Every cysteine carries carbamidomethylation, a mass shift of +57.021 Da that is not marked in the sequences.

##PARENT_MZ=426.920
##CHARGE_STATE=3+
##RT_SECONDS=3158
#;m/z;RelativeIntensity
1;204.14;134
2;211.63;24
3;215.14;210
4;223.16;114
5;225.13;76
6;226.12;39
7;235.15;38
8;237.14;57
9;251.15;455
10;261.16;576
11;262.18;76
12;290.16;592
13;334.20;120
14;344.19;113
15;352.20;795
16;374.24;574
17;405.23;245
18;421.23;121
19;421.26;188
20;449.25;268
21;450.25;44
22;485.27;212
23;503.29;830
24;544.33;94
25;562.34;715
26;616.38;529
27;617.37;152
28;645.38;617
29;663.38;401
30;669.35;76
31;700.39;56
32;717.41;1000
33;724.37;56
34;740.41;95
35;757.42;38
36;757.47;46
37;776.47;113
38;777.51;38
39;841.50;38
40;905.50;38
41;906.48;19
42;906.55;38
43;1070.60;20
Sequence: HLTPITLELGGK
Confidence: confident, 99%
Calculated monoisotopic mass: 1277.7343 Da
Intensity explained: 78%
Backbone bonds with an ion: 9 of 11
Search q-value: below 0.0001
Observed mass: 1277.738 Da
Order not shown by the fragments: H1-L2, G11-K12
Ions assigned: 204.14 -> y2; 223.16 -> a2; 225.13 -> b4^2+; 251.15 -> b2; 261.16 -> y3; 334.20 -> b3-H2O; 352.20 -> b3; 374.24 -> y4; 421.26 -> a4; 449.25 -> b4; 485.27 -> y5-H2O; 503.29 -> y5; 544.33 -> b5-H2O; 562.34 -> b5; 616.38 -> y6; 645.38 -> b6-H2O; 663.38 -> b6; 700.39 -> y7-NH3; 717.41 -> y7; 776.47 -> b7; 905.50 -> b8

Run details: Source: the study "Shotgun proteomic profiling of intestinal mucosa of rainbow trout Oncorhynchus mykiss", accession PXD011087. Sample source (organism): Oncorhynchus mykiss. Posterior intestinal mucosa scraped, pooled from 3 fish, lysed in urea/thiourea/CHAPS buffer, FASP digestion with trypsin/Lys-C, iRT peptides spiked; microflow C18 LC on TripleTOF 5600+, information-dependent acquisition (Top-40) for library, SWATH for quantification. Conditions of this sample: material: posterior intestinal mucosa; treatment: Yersinia ruckeri biotype 2 (A7959-11) bath exposure; time: 3 days post exposure; extract: FASP tryptic digest. enzyme=trypsin. The spectra were recorded on TripleTOF 5600.